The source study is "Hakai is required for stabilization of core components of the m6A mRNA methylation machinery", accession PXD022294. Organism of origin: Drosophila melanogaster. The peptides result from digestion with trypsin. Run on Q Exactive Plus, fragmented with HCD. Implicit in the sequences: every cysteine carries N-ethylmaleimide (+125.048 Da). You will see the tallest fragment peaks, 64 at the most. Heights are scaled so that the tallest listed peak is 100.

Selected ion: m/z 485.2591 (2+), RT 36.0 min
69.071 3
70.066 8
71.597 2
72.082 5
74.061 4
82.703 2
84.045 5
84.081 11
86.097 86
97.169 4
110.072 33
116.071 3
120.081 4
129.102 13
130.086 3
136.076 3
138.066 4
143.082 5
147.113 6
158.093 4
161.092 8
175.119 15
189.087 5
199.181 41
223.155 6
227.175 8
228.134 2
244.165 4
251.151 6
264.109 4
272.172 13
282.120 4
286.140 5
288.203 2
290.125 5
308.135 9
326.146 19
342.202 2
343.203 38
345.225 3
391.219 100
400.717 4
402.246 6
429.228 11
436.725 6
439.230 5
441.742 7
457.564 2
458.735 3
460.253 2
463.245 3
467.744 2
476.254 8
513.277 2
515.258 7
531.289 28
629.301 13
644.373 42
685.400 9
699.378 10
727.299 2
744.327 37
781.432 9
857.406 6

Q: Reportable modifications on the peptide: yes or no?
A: None to report.

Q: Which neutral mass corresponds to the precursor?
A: Multiplying (m/z − 1.00728) by 2 gives a neutral mass of 968.504 Da.

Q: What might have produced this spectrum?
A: STHIENLR
Probability correct: 0.99
Also possible: none in contention

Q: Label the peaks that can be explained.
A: 74.061 immonium T, 84.045 immonium E-H2O, 86.097 immonium L/I, 110.072 immonium H, 158.093 y1-NH3, 161.092 a2, 175.119 y1, 189.087 b2, 223.155 int HI-CO, 228.134 int NL, 251.151 int HI, 288.203 y2, 308.135 b3-H2O, 326.146 b3, 391.219 y6++, 402.246 y3, 439.230 b4, 441.742 y7++, 476.254 precursor-H2O++, 513.277 y4-H2O, 531.289 y4, 644.373 y5, 781.432 y6

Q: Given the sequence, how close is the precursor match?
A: Since the calculated m/z is 485.2592, the error works out to -0.3 ppm.